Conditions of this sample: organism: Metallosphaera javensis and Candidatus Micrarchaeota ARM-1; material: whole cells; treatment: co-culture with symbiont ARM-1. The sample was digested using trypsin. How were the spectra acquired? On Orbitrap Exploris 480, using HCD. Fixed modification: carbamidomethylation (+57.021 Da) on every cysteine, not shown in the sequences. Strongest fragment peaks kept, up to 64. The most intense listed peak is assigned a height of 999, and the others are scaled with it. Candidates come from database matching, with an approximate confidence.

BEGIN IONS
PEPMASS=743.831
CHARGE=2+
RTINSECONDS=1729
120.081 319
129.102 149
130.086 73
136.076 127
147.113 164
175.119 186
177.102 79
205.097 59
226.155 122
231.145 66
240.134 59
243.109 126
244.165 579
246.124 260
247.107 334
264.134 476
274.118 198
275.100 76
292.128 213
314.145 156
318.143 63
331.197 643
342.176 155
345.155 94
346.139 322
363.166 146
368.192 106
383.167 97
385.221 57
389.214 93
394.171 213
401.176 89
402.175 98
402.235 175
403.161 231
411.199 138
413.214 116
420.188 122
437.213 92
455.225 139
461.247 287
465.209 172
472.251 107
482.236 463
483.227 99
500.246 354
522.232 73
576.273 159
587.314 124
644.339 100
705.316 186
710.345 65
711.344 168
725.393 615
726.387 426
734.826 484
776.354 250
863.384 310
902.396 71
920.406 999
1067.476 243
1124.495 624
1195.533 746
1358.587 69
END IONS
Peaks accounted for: y1 (175.119), y4 (461.247), y5 (576.273), y6 (705.316), y7 (776.354), y8 (863.384), y9 (920.406), y10 (1067.476), y11 (1124.495), y12 (1195.533), y13 (1358.587), b2 (292.128), b3 (363.166), b4 (420.188), y9-H2O (902.396), b2-H2O (274.118), b2-NH3 (275.100), b3-H2O (345.155), b3-NH3 (346.139), b4-H2O (402.175), b4-NH3 (403.161), a2 (264.134), parent-H2O(2+) (734.826), int(GF-CO) (177.102), int(GF) (205.097), imm(F) (120.081), imm(Y) (136.076)
Top hit: QYAGFGSAEDTNAR, probability 99%
Calculated monoisotopic mass: 1485.6484 Da; Intensity explained: 51%; Cleavages seen: 11 of 13; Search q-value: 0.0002; Measured neutral mass: 1485.647 Da; Residues whose order the peaks leave open: T11-A13